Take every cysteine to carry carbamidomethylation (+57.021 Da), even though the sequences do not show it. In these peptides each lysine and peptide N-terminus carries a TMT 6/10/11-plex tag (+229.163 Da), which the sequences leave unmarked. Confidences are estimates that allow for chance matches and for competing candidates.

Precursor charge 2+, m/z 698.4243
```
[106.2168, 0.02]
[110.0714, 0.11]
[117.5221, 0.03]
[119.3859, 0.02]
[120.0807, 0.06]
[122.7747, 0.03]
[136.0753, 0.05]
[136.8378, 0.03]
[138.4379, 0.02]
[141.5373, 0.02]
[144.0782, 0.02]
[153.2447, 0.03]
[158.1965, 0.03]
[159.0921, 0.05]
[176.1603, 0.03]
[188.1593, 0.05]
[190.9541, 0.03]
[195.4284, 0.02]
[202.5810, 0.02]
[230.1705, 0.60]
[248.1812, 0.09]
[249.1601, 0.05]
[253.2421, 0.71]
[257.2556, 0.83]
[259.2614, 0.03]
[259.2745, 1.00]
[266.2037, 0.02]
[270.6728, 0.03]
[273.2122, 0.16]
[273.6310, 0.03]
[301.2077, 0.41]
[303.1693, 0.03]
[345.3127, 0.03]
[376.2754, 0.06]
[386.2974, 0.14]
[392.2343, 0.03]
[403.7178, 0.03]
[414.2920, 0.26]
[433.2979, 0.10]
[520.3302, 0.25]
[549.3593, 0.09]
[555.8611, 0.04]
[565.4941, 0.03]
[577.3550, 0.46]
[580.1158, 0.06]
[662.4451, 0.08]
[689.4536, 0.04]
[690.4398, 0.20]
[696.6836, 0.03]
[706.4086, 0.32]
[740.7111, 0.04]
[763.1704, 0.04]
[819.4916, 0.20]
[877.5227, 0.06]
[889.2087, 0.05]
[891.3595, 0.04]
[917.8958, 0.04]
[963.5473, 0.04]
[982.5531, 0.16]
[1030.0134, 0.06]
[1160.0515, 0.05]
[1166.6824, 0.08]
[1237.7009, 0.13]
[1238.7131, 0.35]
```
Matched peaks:
y(1)	376.2754
y(2)	433.2979
y(3)	520.3302
y(4)	706.4086
y(5)	819.4916
y(6)	982.5531
b(1)	301.2077
b(2)	414.2920
b(3)	577.3550
b(4)	690.4398
b(6)	963.5473
a(1)	273.2122
a(2)	386.2974
a(3)	549.3593
a(4)	662.4451
Y immonium	136.0753
W immonium	159.0921
whole tag	230.1705
First choice: AIYIWSGK (very high, 99%)
PTMs: only the fixed ones; Formula: C62[13C]8H108N12[15N]2O15; Theoretical neutral mass: 1394.8328 Da; Precursor error: +0.9 ppm; Matched intensity: 44%; Cleavages seen: 7 of 7; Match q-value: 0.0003; Residues the ladder does not order: none

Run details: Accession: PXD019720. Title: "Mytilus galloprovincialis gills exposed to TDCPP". Organism of origin: Mytilus galloprovincialis. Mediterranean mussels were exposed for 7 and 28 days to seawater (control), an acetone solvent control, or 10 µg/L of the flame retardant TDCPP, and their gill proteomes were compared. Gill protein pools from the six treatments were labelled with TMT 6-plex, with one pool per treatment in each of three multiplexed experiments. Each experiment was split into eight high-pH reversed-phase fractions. Recorded for this sample: run type: fraction series; material: gills; mixed conditions: control, solvent control (acetone) and TDCPP 10 µg/L at 7 and 28 days; extract: high pH reversed-phase peptide fraction; fraction: fraction 8. Proteins were cut into peptides with trypsin. The mass spectrometer used for acquisition was LTQ Orbitrap Elite.